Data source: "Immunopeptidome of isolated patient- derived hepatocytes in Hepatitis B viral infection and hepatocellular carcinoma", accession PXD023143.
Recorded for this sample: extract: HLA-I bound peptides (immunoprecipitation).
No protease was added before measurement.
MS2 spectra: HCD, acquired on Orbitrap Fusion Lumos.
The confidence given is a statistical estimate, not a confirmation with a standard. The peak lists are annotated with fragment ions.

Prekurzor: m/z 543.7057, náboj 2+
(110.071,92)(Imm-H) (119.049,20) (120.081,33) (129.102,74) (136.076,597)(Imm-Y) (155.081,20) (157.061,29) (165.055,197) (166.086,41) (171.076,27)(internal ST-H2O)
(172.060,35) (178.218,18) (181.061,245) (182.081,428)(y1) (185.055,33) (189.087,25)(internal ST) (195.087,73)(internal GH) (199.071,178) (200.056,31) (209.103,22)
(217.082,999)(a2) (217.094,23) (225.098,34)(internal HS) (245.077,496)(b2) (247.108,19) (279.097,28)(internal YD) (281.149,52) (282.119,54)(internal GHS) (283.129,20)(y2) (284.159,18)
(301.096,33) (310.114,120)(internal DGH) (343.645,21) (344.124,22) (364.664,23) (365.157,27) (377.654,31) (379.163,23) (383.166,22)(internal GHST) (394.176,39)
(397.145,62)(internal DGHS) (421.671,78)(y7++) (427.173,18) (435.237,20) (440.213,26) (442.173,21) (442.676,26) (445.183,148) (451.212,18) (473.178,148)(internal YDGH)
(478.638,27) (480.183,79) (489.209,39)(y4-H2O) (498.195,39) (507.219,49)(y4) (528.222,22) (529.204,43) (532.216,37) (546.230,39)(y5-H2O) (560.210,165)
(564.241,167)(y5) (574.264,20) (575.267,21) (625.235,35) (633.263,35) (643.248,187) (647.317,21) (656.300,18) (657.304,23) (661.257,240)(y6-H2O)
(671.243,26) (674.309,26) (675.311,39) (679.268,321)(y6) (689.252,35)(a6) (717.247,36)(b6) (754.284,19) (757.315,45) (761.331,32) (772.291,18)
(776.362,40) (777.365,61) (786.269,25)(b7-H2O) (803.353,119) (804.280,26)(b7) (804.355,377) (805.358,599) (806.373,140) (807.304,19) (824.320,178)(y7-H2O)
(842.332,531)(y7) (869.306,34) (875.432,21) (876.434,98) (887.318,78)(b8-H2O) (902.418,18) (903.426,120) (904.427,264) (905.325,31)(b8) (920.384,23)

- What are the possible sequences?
  DEYDGHSTY, probability 99%

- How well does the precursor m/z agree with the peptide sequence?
  Calculated m/z 543.7042 implies an error of +2.8 ppm.

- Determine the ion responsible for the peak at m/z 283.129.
  The annotation at m/z 283.129 is y2, which stands for the last 2 residues (TY), charge 1+.

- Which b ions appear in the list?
  b2, b6, b7 and b8.

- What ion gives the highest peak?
  Identity of m/z 217.082: a2 - the first 2 residues (DE), charge 1+, minus CO.